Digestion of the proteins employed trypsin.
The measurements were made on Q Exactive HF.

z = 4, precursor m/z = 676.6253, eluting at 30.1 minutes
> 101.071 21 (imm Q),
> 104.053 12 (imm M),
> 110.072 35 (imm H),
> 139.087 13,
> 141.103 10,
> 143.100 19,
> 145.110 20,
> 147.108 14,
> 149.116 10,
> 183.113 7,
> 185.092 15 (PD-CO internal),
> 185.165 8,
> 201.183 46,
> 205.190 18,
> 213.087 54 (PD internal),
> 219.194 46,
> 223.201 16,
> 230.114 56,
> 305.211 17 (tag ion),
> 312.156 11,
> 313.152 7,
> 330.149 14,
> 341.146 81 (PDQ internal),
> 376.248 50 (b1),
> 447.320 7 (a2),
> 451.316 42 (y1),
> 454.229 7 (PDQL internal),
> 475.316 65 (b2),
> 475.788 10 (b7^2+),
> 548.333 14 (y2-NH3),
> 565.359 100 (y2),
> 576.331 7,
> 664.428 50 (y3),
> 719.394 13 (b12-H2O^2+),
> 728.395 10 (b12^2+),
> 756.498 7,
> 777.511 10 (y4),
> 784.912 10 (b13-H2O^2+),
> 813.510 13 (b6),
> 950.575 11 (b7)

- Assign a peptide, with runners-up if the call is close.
  (itraq8)-AVPLAGHVGFDSMPDQLVNK(itraq8) [0.99]